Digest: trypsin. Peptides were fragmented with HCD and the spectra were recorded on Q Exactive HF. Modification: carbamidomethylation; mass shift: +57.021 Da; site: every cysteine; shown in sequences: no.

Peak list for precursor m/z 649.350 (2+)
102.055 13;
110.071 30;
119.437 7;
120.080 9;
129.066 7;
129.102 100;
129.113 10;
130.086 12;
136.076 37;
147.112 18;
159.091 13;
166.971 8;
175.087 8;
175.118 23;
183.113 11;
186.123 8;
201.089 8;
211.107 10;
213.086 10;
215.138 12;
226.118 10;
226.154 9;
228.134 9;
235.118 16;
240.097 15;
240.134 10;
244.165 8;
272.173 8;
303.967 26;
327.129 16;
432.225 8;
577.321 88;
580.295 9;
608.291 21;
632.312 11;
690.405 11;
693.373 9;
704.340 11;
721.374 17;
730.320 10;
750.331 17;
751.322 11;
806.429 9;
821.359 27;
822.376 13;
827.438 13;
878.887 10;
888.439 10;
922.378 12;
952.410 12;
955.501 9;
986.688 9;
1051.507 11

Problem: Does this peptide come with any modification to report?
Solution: No modification to report.

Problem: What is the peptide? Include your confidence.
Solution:
1. LNWGHIPAHPR [99%]

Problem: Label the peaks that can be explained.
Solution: y5 = 577.321; immonium H = 110.071; y1 = 175.118; b5 = 608.291; b6 = 721.374; immonium W = 159.091; b6-NH3 = 704.340; y6 = 690.405; immonium R = 129.113; b2-NH3 = 211.107; b2 = 228.134; a5 = 580.295; y2 = 272.173